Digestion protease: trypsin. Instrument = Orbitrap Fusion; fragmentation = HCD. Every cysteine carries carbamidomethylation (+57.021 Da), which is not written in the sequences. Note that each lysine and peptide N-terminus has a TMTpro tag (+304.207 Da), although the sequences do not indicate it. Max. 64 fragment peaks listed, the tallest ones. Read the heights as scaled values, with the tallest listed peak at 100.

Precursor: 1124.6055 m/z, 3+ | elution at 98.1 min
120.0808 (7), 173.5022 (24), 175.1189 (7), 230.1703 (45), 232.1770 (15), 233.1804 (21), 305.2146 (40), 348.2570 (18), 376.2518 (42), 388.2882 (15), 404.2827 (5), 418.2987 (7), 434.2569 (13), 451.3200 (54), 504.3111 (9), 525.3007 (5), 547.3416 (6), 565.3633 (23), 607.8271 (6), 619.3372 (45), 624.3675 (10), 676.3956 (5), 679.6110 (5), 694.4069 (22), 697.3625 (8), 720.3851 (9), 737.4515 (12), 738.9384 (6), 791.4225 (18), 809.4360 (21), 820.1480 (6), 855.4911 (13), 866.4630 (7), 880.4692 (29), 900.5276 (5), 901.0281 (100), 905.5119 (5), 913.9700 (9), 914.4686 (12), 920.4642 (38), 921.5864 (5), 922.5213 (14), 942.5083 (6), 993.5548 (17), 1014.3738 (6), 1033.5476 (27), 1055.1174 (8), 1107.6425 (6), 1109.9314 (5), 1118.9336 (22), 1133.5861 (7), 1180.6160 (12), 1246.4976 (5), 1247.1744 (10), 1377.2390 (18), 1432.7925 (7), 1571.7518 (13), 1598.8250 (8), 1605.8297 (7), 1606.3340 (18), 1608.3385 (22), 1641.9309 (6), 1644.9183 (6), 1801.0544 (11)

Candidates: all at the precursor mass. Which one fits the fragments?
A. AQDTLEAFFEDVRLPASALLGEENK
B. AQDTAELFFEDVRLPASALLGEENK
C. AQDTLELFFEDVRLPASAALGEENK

It's B: AQDTAELFFEDVRLPASALLGEENK. Matched ions (b and y): 18 for A, 20 for B and 10 for C.

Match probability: 99%
Peak assignments:
- y1, 451.3200
- y2, 565.3633
- y3, 694.4069
- y5, 880.4692
- y6, 993.5548
- y11, 1432.7925
- y14, 1801.0544
- y14++, 901.0281
- y22++, 1377.2390
- b1, 376.2518
- b2, 504.3111
- b3, 619.3372
- b4, 720.3851
- b5, 791.4225
- b6, 920.4642
- b7, 1033.5476
- b8, 1180.6160
- b11, 1571.7518
- b13++, 913.9700
- b18++, 1133.5861
- y3-H2O, 676.3956
- a1, 348.2570
- p-NH3+++, 1118.9336
- imm F, 120.0808
- cleaved tag, 305.2146
- b13++ M+1, 914.4686